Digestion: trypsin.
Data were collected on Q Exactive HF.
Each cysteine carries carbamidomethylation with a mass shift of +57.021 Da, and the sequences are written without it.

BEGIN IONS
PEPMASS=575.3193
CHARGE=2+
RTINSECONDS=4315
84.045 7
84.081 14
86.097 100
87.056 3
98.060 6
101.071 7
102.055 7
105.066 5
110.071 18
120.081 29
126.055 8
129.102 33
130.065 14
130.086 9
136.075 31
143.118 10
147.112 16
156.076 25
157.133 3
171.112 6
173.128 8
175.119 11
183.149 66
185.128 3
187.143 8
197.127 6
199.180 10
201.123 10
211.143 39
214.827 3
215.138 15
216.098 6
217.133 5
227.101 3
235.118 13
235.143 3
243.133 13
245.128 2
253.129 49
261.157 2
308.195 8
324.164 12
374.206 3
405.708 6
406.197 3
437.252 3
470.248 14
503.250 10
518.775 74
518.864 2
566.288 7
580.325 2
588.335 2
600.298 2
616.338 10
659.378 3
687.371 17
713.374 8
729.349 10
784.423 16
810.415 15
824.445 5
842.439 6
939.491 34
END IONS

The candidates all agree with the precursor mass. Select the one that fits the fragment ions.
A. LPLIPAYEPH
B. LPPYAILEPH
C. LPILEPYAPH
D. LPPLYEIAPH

LPPLYEIAPH, choice D.

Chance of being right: 99%
Labelled peaks:
m/z 156.076: y1+
m/z 253.129: y2+
m/z 324.164: y3+
m/z 437.252: y4+
m/z 566.288: y5+
m/z 729.349: y6+
m/z 842.439: y7+
m/z 939.491: y8+
m/z 470.248: y8++
m/z 518.775: y9++
m/z 211.143: b2+
m/z 308.195: b3+
m/z 235.118: y2-H2O+
m/z 183.149: a2+
m/z 157.133: internal IA-CO
m/z 185.128: internal IA
m/z 215.138: internal EI-CO
m/z 243.133: internal EI
m/z 374.206: internal PLY
m/z 406.197: internal LYE
m/z 503.250: internal PLYE
m/z 600.298: internal PPLYE
m/z 687.371: internal PLYEIA
m/z 84.045: E-H2O immonium
m/z 86.097: L/I immonium
m/z 102.055: E immonium
m/z 110.071: H immonium
m/z 136.075: Y immonium